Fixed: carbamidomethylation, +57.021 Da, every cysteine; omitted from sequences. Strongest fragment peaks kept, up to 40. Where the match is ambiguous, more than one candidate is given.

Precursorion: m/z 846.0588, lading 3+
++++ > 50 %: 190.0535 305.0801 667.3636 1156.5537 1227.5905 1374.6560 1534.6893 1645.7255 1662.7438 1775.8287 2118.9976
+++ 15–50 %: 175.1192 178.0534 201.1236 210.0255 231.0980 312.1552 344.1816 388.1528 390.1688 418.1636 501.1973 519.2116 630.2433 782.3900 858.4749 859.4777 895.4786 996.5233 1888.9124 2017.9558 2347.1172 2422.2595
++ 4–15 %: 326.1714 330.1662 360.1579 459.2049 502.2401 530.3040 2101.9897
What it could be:
#1 [Acetyl]-M[Oxidation]DITELLQCFACTLDHNAAVR | 0.99
Modified residues: acetylation on the N-terminus and oxidation on M1
Calculated monoisotopic mass: 2535.1556 Da
Precursor mass error: -0.4 ppm
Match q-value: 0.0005
Organism: Saccharomyces cerevisiae
Residues the ladder does not order: N17-V20
Peaks accounted for:
y1 175.1192
b1 190.0535
int TE 231.0980
b2 305.0801
int DIT-H2O 312.1552
int ITE-H2O 326.1714
int DIT 330.1662
int ITE 344.1816
a3 390.1688
b3 418.1636
int DITE 459.2049
b4-H2O 501.1973
b4 519.2116
y5 530.3040
b5-H2O 630.2433
y6 667.3636
y7 782.3900
y8 895.4786
y9 996.5233
y10 1156.5537
y11 1227.5905
y12 1374.6560
y13 1534.6893
y14-NH3 1645.7255
y14 1662.7438
y15 1775.8287
y16 1888.9124
y17 2017.9558
y18-NH3 2101.9897
y18 2118.9976
y20 2347.1172

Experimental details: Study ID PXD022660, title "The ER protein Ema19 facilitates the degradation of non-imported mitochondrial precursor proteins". The study covers Chlamydomonas reinhardtii and Saccharomyces cerevisiae. Sample details: material: cell lysate; medium: full medium with 2% glucose; extract: GFP-Trap co-immunoprecipitation, on-bead tryptic digest. Digestion protease: trypsin. Source instrument: Q Exactive HF. Fragment m/z values are singly charged equivalents where a charge could be assigned, and as recorded otherwise.